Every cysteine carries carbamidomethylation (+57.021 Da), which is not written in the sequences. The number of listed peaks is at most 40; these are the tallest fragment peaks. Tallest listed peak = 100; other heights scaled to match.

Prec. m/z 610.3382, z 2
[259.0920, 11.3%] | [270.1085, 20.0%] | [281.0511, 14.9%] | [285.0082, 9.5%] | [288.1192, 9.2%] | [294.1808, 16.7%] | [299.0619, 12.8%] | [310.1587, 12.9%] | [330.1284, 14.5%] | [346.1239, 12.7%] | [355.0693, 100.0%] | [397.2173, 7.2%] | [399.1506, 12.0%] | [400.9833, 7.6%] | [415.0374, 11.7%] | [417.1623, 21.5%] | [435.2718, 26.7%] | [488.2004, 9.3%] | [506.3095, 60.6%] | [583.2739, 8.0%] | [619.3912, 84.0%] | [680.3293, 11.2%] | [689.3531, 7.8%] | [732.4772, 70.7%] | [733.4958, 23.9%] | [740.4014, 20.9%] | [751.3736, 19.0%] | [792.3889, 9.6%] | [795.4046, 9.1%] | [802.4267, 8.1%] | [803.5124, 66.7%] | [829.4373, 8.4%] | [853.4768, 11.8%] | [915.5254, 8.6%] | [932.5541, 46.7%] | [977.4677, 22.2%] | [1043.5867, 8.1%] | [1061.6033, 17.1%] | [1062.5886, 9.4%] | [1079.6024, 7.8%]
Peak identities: {"y(3) +FIR": 435.2718, "y(4) +A": 506.3095, "y(5) +L": 619.3912, "y(6) +L": 732.4772, "y(7) +A": 803.5124, "y(8) +E": 932.5541, "y(9) +E": 1061.6033, "b(3) +ASE": 288.1192, "b(4) +E": 417.1623, "b(5) +A": 488.2004, "y(8)-NH3": 915.5254, "y(9)-H2O": 1043.5867, "b(3)-H2O": 270.1085, "b(4)-H2O": 399.1506, "b(6)-H2O": 583.2739, "int. EE": 259.0920, "int. EEA": 330.1284, "int. SEE": 346.1239}
Candidate sequences:
  ASEEALLAFIR: almost certain
Molecular formula: C55H90N14O17
Theoretical neutral mass: 1218.6608 Da
Precursor mass error: +0.8 ppm
Observed mass: 1218.662 Da
Likely also present: DGTVVHAAPEIEGFLFK [z=3] - y(2) 294.1808, y(6) 740.4014, b(8) 751.3736, y(7) 853.4768, b(10) 977.4677

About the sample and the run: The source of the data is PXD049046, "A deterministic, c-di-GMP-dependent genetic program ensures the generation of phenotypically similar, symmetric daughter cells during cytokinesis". The material is from Myxococcus xanthus. The sample: material: cells; treatment: biotin 100 µM and cephalexin 35 µg/ml; time: 4 h; medium: 1% CTT liquid medium; extract: streptavidin enrichment of biotinylated proteins, on-bead tryptic digest. The enzyme used for digestion was trypsin. Fragmentation: HCD; instrument: Orbitrap Exploris 480.